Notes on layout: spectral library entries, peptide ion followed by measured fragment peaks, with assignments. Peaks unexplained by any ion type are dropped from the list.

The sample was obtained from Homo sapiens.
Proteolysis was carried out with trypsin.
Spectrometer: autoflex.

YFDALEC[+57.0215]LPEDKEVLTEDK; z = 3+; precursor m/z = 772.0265
283.143 ... 181 <a2>
311.136 ... 131 <b2>
334.140 ... 44 <int(FDA)>
342.126 ... 59 <int(PED)>
426.164 ... 200 <b3>
497.201 ... 189 <b4>
516.245 ... 47 <int(LEC[+57.0215]L)>
538.771 ... 56 <y9++>
610.278 ... 38 <b5>
651.826 ... 112 <y11++>
717.675 ... 60 <y18+++>
721.314 ... 49 <b6-H2O>
766.027 ... 52 <p-H2O+++>
766.366 ... 181 <p-NH3+++>
788.374 ... 100 <y13++>
844.401 ... 67 <y14-NH3++>
852.901 ... 448 <y14++>
899.349 ... 44 <b7>
900.452 ... 43 <y15-H2O++>
909.443 ... 327 <y15++>
944.962 ... 206 <y16++>
1002.476 ... 1000 <y17++>
1012.445 ... 73 <b8>
1076.004 ... 233 <y18++>
1084.486 ... 45 <b18++>
1302.644 ... 92 <y11>
P(correct): 99%

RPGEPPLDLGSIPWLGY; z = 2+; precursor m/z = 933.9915
440.223 ... 50 <b4>
454.241 ... 51 <int(PWLG)>
510.306 ... 50 <int(IPWL)>
551.280 ... 66 <b11-H2O++>
607.825 ... 43 <b12-H2O++>
635.317 ... 1000 <y5>
665.363 ... 166 <b13++>
747.415 ... 74 <b7>
748.400 ... 75 <y6>
749.398 ... 114 <b14-H2O++>
758.396 ... 172 <b14++>
814.939 ... 154 <b15++>
815.441 ... 270 <b15++ M+1>
834.438 ... 50 <b16-H2O++>
843.454 ... 71 <b16++>
862.439 ... 127 <b8>
924.998 ... 34 <p-H2O++>
1032.556 ... 48 <b10>
1119.583 ... 67 <b11>
1214.664 ... 48 <b12-H2O>
1232.667 ... 346 <b12>
P(correct): 99%

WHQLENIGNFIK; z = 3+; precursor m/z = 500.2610
260.193 ... 98 <y2>
281.156 ... 107 <y5-NH3++>
296.149 ... 53 <a2>
324.142 ... 65 <b2>
394.716 ... 83 <y7-NH3++>
407.264 ... 47 <y3>
521.308 ... 73 <y4>
565.289 ... 176 <b4>
578.324 ... 1000 <y5>
579.311 ... 46 <y10-H2O++>
694.326 ... 142 <b5>
780.376 ... 162 <a6>
788.425 ... 124 <y7-NH3>
808.370 ... 393 <b6>
904.433 ... 53 <b7-NH3>
917.468 ... 90 <y8-NH3>
934.503 ... 60 <y8>
961.466 ... 56 <b8-NH3>
1221.589 ... 78 <b10-H2O>
P(correct): 99%